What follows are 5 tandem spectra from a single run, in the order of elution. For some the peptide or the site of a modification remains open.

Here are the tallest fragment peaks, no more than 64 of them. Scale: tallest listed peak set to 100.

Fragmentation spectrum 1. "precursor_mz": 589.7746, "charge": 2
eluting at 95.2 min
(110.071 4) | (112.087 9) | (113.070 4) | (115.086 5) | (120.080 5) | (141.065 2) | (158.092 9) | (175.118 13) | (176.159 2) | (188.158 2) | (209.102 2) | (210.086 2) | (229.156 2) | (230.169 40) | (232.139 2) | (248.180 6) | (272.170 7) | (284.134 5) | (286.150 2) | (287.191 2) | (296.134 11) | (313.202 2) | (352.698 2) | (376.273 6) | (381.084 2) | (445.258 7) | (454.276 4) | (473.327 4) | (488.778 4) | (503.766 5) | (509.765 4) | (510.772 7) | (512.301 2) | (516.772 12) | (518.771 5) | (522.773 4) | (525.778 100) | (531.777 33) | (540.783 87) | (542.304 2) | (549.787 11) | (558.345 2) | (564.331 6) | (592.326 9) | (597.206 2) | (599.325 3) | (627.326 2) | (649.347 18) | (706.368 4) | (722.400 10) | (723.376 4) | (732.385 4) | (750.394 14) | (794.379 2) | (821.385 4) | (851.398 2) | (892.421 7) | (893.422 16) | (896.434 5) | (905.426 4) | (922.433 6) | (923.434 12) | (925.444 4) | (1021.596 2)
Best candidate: (tmt)-GTGFGTSS(ph)R
P(correct): 0.80
Runners-up: (tmt)-GTGFGTS(ph)SR (0.15)
The fragments leave the site open.
Taxon: Chlamydomonas reinhardtii
Marked peaks for the leading candidate:
(110.071 4) n/a | (112.087 9) immonium R-NH3 | (113.070 4) n/a | (115.086 5) n/a | (120.080 5) immonium F | (141.065 2) n/a | (158.092 9) y1-NH3+ | (175.118 13) y1+ | (176.159 2) n/a | (188.158 2) n/a | (209.102 2) n/a | (210.086 2) n/a | (229.156 2) n/a | (230.169 40) intact tag | (232.139 2) n/a | (248.180 6) n/a | (272.170 7) n/a | (284.134 5) n/a | (286.150 2) n/a | (287.191 2) b1+ | (296.134 11) n/a | (313.202 2) n/a | (352.698 2) n/a | (376.273 6) n/a | (381.084 2) n/a | (445.258 7) b3+ | (454.276 4) n/a | (473.327 4) n/a | (488.778 4) n/a | (503.766 5) n/a | (509.765 4) n/a | (510.772 7) n/a | (512.301 2) n/a | (516.772 12) n/a | (518.771 5) n/a | (522.773 4) n/a | (525.778 100) n/a | (531.777 33) n/a | (540.783 87) p-H3PO4++ | (542.304 2) n/a | (549.787 11) n/a | (558.345 2) n/a | (564.331 6) a4+ | (592.326 9) b4+ | (597.206 2) n/a | (599.325 3) n/a | (627.326 2) n/a | (649.347 18) b5+ | (706.368 4) n/a | (722.400 10) a6+ | (723.376 4) n/a | (732.385 4) b6-H2O+ | (750.394 14) b6+ | (794.379 2) y8-H3PO4+ | (821.385 4) n/a | (851.398 2) n/a | (892.421 7) n/a | (893.422 16) n/a | (896.434 5) n/a | (905.426 4) n/a | (922.433 6) n/a | (923.434 12) n/a | (925.444 4) n/a | (1021.596 2) n/a

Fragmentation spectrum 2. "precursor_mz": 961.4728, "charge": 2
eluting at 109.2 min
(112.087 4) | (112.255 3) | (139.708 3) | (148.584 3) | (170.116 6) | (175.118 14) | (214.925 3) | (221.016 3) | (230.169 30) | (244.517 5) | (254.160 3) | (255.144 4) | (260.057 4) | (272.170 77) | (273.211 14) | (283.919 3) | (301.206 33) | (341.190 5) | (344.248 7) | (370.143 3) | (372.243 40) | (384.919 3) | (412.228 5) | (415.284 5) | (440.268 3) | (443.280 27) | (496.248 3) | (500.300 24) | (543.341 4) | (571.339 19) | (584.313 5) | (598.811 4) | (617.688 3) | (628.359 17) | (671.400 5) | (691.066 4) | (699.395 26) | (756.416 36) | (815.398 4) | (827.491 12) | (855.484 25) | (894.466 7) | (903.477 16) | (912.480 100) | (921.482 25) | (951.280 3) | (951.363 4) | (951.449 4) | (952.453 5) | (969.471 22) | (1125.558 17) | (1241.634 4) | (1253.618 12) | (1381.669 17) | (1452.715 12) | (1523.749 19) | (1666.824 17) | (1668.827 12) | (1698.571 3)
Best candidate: (tmt)-AAAGAGAGVGPGSSATAS(ph)PR
P(correct): 0.99
Runners-up: none close
Elemental formula: C73[13C]4H130N24[15N]O30P | Taxon: Chlamydomonas reinhardtii | Stretches of unproven order: G10-S18
Marked peaks:
(112.087 4) immonium R-NH3 | (112.255 3) n/a | (139.708 3) n/a | (148.584 3) n/a | (170.116 6) n/a | (175.118 14) y1+ | (214.925 3) n/a | (221.016 3) n/a | (230.169 30) intact tag | (244.517 5) n/a | (254.160 3) y2-H2O+ | (255.144 4) y2-NH3+ | (260.057 4) n/a | (272.170 77) y2+ | (273.211 14) a1+ | (283.919 3) n/a | (301.206 33) b1+ | (341.190 5) y3-H3PO4+ | (344.248 7) a2+ | (370.143 3) n/a | (372.243 40) b2+ | (384.919 3) n/a | (412.228 5) y4-H3PO4+ | (415.284 5) a3+ | (440.268 3) n/a | (443.280 27) b3+ | (496.248 3) n/a | (500.300 24) b4+ | (543.341 4) a5+ | (571.339 19) b5+ | (584.313 5) y6-H3PO4+ | (598.811 4) n/a | (617.688 3) n/a | (628.359 17) b6+ | (671.400 5) a7+ | (691.066 4) n/a | (699.395 26) b7+ | (756.416 36) b8+ | (815.398 4) y9-H3PO4+ | (827.491 12) a9+ | (855.484 25) b9+ | (894.466 7) n/a | (903.477 16) n/a | (912.480 100) p-H3PO4++ | (921.482 25) n/a | (951.280 3) n/a | (951.363 4) n/a | (951.449 4) n/a | (952.453 5) p-H2O++ | (969.471 22) y11-H3PO4+ | (1125.558 17) y13-H3PO4+ | (1241.634 4) n/a | (1253.618 12) y15-H3PO4+ | (1381.669 17) y17-H3PO4+ | (1452.715 12) y18-H3PO4+ | (1523.749 19) y19-H3PO4+ | (1666.824 17) n/a | (1668.827 12) n/a | (1698.571 3) n/a

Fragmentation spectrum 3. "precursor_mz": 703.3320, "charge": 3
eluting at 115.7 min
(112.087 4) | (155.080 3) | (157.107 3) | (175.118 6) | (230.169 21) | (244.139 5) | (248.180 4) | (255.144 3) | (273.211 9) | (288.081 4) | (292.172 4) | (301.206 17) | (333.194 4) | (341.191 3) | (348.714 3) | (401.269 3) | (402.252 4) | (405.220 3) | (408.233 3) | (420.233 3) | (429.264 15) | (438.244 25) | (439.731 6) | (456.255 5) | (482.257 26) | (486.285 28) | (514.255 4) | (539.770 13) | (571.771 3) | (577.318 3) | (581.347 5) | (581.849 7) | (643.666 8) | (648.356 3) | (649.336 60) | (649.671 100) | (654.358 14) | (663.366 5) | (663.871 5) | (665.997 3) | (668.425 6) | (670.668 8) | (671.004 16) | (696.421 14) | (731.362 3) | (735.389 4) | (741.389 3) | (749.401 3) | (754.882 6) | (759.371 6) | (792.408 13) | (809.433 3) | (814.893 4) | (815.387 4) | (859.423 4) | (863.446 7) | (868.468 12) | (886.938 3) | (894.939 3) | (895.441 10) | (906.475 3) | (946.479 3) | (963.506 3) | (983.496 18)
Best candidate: (tmt)-AQGPLGDDM(ox)AGSARPPS(ph)R
P(correct): 0.85
Runners-up: (tmt)-AQGPLGDDM(ox)AGS(ph)ARPPSR (0.10)
The fragments leave the site open.
Elemental formula: C80[13C]4H140N26[15N]O32PS | Taxon: Chlamydomonas reinhardtii | Stretches of unproven order: P4-L5, G6-D7, M9-S17
Marked peaks for the leading candidate:
(112.087 4) immonium R-NH3 | (155.080 3) n/a | (157.107 3) y1-H2O+ | (175.118 6) y1+ | (230.169 21) intact tag | (244.139 5) y2-H3PO4+ | (248.180 4) n/a | (255.144 3) n/a | (273.211 9) a1+ | (288.081 4) internal GDD | (292.172 4) n/a | (301.206 17) b1+ | (333.194 4) y6-H3PO4++ | (341.191 3) y3-H3PO4+ | (348.714 3) n/a | (401.269 3) a2+ | (402.252 4) n/a | (405.220 3) y8-H3PO4++ | (408.233 3) n/a | (420.233 3) n/a | (429.264 15) b2+ | (438.244 25) y4-H3PO4+ | (439.731 6) n/a | (456.255 5) n/a | (482.257 26) n/a | (486.285 28) b3+ | (514.255 4) y10-H3PO4++ | (539.770 13) n/a | (571.771 3) y11-H3PO4++ | (577.318 3) n/a | (581.347 5) n/a | (581.849 7) n/a | (643.666 8) n/a | (648.356 3) n/a | (649.336 60) n/a | (649.671 100) n/a | (654.358 14) n/a | (663.366 5) n/a | (663.871 5) n/a | (665.997 3) n/a | (668.425 6) a5+ | (670.668 8) p-H3PO4+++ | (671.004 16) p-H3PO4+++ isotope | (696.421 14) b5+ | (731.362 3) n/a | (735.389 4) n/a | (741.389 3) n/a | (749.401 3) n/a | (754.882 6) n/a | (759.371 6) n/a | (792.408 13) n/a | (809.433 3) y8-H3PO4+ | (814.893 4) n/a | (815.387 4) n/a | (859.423 4) n/a | (863.446 7) n/a | (868.468 12) b7+ | (886.938 3) n/a | (894.939 3) n/a | (895.441 10) n/a | (906.475 3) n/a | (946.479 3) n/a | (963.506 3) n/a | (983.496 18) b8+

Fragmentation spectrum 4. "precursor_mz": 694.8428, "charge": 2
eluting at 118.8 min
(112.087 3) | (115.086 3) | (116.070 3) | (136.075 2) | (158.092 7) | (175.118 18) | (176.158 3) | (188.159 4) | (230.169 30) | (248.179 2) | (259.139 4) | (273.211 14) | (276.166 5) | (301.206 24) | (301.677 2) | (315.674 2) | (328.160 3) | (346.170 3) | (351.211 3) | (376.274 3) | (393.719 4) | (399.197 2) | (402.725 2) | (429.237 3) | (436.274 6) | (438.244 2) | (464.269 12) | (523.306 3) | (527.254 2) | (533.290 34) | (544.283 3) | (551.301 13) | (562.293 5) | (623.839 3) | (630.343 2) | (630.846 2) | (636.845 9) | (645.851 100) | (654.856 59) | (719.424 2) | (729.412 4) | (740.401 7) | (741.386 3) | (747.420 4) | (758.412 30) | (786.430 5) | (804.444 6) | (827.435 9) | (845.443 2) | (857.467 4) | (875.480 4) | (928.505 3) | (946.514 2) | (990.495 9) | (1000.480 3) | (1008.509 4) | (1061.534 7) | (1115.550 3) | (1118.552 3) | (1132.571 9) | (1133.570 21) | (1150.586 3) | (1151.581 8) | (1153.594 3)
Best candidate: (tmt)-AYS(ph)PVGAASTR
P(correct): 0.99
Runners-up: none close
Elemental formula: C54[13C]4H95N15[15N]O21P | Taxon: Chlamydomonas reinhardtii | Stretches of unproven order: P4-V5, G6-S9
Marked peaks:
(112.087 3) immonium R-NH3 | (115.086 3) n/a | (116.070 3) n/a | (136.075 2) immonium Y | (158.092 7) y1-NH3+ | (175.118 18) y1+ | (176.158 3) n/a | (188.159 4) n/a | (230.169 30) intact tag | (248.179 2) n/a | (259.139 4) y2-NH3+ | (273.211 14) a1+ | (276.166 5) y2+ | (301.206 24) b1+ | (301.677 2) n/a | (315.674 2) n/a | (328.160 3) n/a | (346.170 3) y3-NH3+ | (351.211 3) n/a | (376.274 3) n/a | (393.719 4) n/a | (399.197 2) n/a | (402.725 2) n/a | (429.237 3) n/a | (436.274 6) a2+ | (438.244 2) n/a | (464.269 12) b2+ | (523.306 3) n/a | (527.254 2) n/a | (533.290 34) b3-H3PO4+ | (544.283 3) y6-H2O+ | (551.301 13) n/a | (562.293 5) y6+ | (623.839 3) n/a | (630.343 2) b4-H3PO4+ | (630.846 2) n/a | (636.845 9) n/a | (645.851 100) p-H3PO4++ | (654.856 59) n/a | (719.424 2) n/a | (729.412 4) b5-H3PO4+ | (740.401 7) y8-H2O+ | (741.386 3) y8-NH3+ | (747.420 4) n/a | (758.412 30) y8+ | (786.430 5) b6-H3PO4+ | (804.444 6) n/a | (827.435 9) y9-H3PO4+ | (845.443 2) n/a | (857.467 4) b7-H3PO4+ | (875.480 4) n/a | (928.505 3) b8-H3PO4+ | (946.514 2) n/a | (990.495 9) y10-H3PO4+ | (1000.480 3) n/a | (1008.509 4) n/a | (1061.534 7) n/a | (1115.550 3) n/a | (1118.552 3) n/a | (1132.571 9) n/a | (1133.570 21) n/a | (1150.586 3) n/a | (1151.581 8) n/a | (1153.594 3) n/a

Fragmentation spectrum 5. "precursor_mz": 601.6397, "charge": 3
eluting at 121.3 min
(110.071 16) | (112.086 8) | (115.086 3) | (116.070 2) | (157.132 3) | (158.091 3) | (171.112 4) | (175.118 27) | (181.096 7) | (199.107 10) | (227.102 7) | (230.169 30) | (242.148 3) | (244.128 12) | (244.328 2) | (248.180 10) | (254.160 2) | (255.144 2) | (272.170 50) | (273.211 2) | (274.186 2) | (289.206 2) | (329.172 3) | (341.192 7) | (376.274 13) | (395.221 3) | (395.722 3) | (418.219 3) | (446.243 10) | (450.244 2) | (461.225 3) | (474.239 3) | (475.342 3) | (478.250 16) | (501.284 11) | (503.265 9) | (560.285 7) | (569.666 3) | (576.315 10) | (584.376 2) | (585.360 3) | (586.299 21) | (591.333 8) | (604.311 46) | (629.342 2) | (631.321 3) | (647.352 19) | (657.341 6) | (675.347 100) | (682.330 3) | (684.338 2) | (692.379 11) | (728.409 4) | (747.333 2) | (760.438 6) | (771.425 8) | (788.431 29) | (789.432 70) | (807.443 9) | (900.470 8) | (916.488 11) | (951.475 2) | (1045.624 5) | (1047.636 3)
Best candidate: (tmt)-SEGTALQPTLHS(ph)PR
P(correct): 0.99
Runners-up: none close
Elemental formula: C71[13C]4H125N21[15N]O27P | Taxon: Chlamydomonas reinhardtii | Stretches of unproven order: S1-E2, P8-S12
Marked peaks:
(110.071 16) immonium H | (112.086 8) immonium R-NH3 | (115.086 3) n/a | (116.070 2) n/a | (157.132 3) n/a | (158.091 3) y1-NH3+ | (171.112 4) internal PT-CO | (175.118 27) y1+ | (181.096 7) internal PT-H2O | (199.107 10) internal PT | (227.102 7) n/a | (230.169 30) intact tag | (242.148 3) internal LQ | (244.128 12) n/a | (244.328 2) n/a | (248.180 10) n/a | (254.160 2) y2-H2O+ | (255.144 2) y2-NH3+ | (272.170 50) y2+ | (273.211 2) n/a | (274.186 2) n/a | (289.206 2) a1+ | (329.172 3) n/a | (341.192 7) y3-H3PO4+ | (376.274 13) n/a | (395.221 3) y7-H3PO4++ | (395.722 3) y7-H3PO4++ isotope | (418.219 3) n/a | (446.243 10) b2+ | (450.244 2) n/a | (461.225 3) n/a | (474.239 3) n/a | (475.342 3) n/a | (478.250 16) y4-H3PO4+ | (501.284 11) n/a | (503.265 9) b3+ | (560.285 7) n/a | (569.666 3) n/a | (576.315 10) a4+ | (584.376 2) n/a | (585.360 3) n/a | (586.299 21) b4-H2O+ | (591.333 8) y5-H3PO4+ | (604.311 46) b4+ | (629.342 2) n/a | (631.321 3) n/a | (647.352 19) a5+ | (657.341 6) b5-H2O+ | (675.347 100) b5+ | (682.330 3) n/a | (684.338 2) n/a | (692.379 11) y6-H3PO4+ | (728.409 4) n/a | (747.333 2) n/a | (760.438 6) a6+ | (771.425 8) n/a | (788.431 29) b6+ | (789.432 70) y7-H3PO4+ | (807.443 9) n/a | (900.470 8) n/a | (916.488 11) b7+ | (951.475 2) n/a | (1045.624 5) n/a | (1047.636 3) n/a

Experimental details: Organism: Chlamydomonas reinhardtii. The study asks how the kinase CDKL5 (LF5) is activated by LF2 and how its loss changes cilia in Chlamydomonas. Purified flagella from wild type and lf5 mutant cells, along with CDKL5 mutant and rescued strains, were compared by TMT-labelled proteomics and phosphoproteomics. Each run holds a TMT mix of several strains. The sample: method: TMT 6-plex, Q Exactive Plus. Protease: trypsin. Fragmentation | HCD.